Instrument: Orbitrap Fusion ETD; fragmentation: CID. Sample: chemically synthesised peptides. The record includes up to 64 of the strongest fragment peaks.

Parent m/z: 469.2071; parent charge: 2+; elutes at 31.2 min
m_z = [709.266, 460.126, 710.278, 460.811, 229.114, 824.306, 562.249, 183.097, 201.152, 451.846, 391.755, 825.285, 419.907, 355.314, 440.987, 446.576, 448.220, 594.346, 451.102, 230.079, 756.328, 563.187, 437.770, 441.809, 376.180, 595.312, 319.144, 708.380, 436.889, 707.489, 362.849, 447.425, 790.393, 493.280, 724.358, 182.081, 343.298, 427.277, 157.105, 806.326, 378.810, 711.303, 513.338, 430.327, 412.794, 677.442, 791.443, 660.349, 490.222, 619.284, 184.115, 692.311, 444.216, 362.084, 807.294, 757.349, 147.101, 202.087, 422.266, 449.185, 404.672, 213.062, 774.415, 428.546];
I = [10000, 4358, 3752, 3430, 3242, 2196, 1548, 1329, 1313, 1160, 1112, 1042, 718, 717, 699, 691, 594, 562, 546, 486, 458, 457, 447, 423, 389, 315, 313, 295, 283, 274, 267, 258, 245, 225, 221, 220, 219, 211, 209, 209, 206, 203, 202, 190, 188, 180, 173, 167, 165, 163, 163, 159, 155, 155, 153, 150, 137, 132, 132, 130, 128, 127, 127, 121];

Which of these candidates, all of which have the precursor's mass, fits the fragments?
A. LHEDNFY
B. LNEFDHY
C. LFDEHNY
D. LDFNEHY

Choice D, LDFNEHY.

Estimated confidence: 95%
Interpreted peaks:
182.08 → y1
319.14 → y2
824.31 → y6
229.11 → b2
376.18 → b3
490.22 → b4
619.28 → b5
756.33 → b6
806.33 → y6-H2O
807.29 → y6-NH3